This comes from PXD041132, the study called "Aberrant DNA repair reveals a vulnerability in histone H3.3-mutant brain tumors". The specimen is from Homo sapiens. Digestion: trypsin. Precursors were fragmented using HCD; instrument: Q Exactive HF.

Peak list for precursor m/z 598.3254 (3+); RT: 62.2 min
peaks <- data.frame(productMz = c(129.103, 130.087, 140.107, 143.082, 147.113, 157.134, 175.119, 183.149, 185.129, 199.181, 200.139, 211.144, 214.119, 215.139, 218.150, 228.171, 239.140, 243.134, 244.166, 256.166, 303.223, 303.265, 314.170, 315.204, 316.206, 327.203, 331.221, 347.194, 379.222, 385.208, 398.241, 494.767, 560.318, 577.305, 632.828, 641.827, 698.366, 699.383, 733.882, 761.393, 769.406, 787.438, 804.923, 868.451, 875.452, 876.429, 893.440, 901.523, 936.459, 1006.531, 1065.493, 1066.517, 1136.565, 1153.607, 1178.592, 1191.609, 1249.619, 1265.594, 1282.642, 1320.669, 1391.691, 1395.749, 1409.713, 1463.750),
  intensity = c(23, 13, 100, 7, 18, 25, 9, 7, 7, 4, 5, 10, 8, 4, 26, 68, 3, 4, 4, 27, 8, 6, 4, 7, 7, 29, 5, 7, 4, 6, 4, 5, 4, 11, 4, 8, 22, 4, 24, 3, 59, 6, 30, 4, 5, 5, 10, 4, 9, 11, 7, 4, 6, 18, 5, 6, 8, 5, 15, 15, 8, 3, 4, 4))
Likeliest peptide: K(+56.03)AAALEFLNRFEEAK
Match probability: 0.85
Other contenders: (+56.03)-KAAALEFLNRFEEAK 0.05
The site of the modification is ambiguous.
Calculated mass: 1791.9519 Da | Mass error: +1.4 ppm | Bonds covered: 11 of 14
Fragment matches, assuming the first: y1-H2O (129.10) | y1-NH3 (130.09) | internal AA (143.08) | y1 (147.11) | a1 (157.13) | internal AL (185.13) | y2-H2O (200.14) | internal AAA (214.12) | internal LE-CO (215.14) | y2 (218.15) | a2 (228.17) | b2-NH3 (239.14) | internal LE (243.13) | b2 (256.17) | internal ALE (314.17) | b3 (327.20) | y3 (347.19) | internal AALE (385.21) | b4 (398.24) | y8-H2O²⁺ (494.77) | y9²⁺ (577.31) | y10-H2O²⁺ (632.83) | y10²⁺ (641.83) | y11²⁺ (698.37) | y12²⁺ (733.88) | y6-H2O (761.39) | y13²⁺ (769.41) | b7 (787.44) | y14²⁺ (804.92) | y7-NH3 (876.43) | y7 (893.44) | y8 (1006.53) | y9-NH3 (1136.57) | y9 (1153.61) | y10 (1282.64)